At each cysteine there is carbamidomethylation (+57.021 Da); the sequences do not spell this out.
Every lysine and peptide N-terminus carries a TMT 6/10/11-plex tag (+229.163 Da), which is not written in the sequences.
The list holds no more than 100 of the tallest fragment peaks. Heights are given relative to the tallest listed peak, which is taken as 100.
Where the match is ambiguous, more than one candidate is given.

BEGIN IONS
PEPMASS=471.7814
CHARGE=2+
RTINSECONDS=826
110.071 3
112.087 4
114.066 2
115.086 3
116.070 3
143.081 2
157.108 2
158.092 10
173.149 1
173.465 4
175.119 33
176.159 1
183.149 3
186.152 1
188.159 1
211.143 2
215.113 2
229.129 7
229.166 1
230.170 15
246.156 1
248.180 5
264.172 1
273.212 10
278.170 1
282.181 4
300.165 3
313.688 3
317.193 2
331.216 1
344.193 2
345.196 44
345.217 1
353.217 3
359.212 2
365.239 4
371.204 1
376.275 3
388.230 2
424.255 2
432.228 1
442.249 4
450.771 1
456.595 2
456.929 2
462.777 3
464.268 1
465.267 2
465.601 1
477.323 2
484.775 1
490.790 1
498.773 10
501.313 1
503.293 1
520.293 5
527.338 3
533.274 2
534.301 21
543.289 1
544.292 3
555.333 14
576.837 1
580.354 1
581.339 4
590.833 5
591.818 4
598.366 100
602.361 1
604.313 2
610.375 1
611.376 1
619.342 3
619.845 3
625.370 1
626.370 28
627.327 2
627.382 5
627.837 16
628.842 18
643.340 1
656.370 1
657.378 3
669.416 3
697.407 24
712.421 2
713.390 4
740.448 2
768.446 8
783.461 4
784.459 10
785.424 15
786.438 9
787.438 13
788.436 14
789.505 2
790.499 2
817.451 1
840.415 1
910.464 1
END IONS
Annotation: 175.119 -> y_1, 246.156 -> y_2, 317.193 -> y_3, 388.230 -> y_4, 501.313 -> y_5, 598.366 -> y_6, 345.196 -> b_1, 442.249 -> b_2, 555.333 -> b_3, 626.370 -> b_4, 697.407 -> b_5, 768.446 -> b_6, 157.108 -> y_1-H2O, 158.092 -> y_1-NH3, 229.129 -> y_2-NH3, 300.165 -> y_3-NH3, 371.204 -> y_4-NH3, 581.339 -> y_6-NH3, 527.338 -> a_3, 669.416 -> a_5, 740.448 -> a_6, 462.777 -> precursor-H2O^2, 115.086 -> AA-CO internal, 143.081 -> AA internal, 183.149 -> PL-CO internal, 211.143 -> PL internal, 282.181 -> PLA internal, 353.217 -> PLAA internal, 424.255 -> PLAAA internal, 112.087 -> imm. R-NH3, 230.170 -> intact tag
Leading candidate: DPLAAAR, 99%
Mods: only the fixed ones
Chemical formula: C38[13C]4H72N11[15N]O12
Monoisotopic mass: 941.5497 Da
Matched intensity: 57%
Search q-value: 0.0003
Protein match: Coupling of ubiquitin conjugation to ER degradation protein 1 (CTHT_0033060, G0S5I3)
Residues: 48-54

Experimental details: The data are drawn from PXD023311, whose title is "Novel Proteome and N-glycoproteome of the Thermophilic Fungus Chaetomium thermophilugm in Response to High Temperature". The sample comes from Thermochaetoides thermophila. Experimental condition: strain: CGMCC 3.17990; material: mycelium; medium: CCM medium; time: 3 days growth; temperature: 30, 50 and 55 °C mixed in one TMT set; fraction: 1. Proteins were proteolysed with trypsin. Acquired on Q Exactive Plus with HCD.